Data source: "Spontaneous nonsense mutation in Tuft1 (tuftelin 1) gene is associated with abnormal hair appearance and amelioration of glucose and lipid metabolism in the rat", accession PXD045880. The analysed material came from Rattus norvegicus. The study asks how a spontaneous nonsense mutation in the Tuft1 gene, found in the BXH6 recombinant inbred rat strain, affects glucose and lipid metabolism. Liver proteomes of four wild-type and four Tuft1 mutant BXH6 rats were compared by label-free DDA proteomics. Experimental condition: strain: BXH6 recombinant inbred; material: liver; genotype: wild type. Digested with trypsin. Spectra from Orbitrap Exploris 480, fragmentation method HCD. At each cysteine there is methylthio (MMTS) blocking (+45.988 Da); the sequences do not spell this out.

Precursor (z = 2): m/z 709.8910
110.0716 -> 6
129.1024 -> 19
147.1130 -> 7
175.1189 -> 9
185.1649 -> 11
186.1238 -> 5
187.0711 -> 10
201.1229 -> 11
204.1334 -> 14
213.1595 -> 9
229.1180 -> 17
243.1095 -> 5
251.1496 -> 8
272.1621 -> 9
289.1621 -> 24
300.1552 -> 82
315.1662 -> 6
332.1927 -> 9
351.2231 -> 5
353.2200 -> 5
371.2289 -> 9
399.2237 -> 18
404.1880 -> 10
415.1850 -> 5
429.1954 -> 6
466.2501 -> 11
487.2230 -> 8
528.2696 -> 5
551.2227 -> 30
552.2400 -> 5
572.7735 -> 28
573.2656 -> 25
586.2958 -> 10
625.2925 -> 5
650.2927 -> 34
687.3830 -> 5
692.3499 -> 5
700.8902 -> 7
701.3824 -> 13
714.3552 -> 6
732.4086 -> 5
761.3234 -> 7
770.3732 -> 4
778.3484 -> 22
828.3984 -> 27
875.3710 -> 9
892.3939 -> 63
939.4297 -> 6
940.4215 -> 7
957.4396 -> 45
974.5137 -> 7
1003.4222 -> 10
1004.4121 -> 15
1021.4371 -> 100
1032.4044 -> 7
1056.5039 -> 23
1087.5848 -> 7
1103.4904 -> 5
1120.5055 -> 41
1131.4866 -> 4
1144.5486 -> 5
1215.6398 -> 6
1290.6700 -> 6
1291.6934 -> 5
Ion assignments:
m/z 147.1130: y1
m/z 204.1334: y2
m/z 332.1927: y3
m/z 687.3830: y6
m/z 1290.6700: y12
m/z 186.1238: b2
m/z 732.4086: b7
m/z 974.5137: b9
m/z 1087.5848: b10
m/z 1215.6398: b11
m/z 129.1024: y1-H2O
m/z 315.1662: y3-NH3
m/z 700.8902: prec-H2O²⁺
m/z 701.3824: prec-NH3²⁺
ID: KGTGFQLNQLQGK (prob. 90%)
Precursor error: -0.2 ppm | Observed mass: 1417.767 Da | Residues the ladder does not order: T3-L7, N8-Q9
Likely interfering peptide: ADIVENQVM(ox)DNR, charge 2, m/z 710.33; its peaks: y1 175.1189, b2 187.0711, y2 289.1621, b3 300.1552, b4 399.2237, y3 404.1880, b5 528.2696, y4 551.2227, y5 650.2927, b7 770.3732, y6 778.3484, y7 892.3939, y8 1021.4371, y9 1120.5055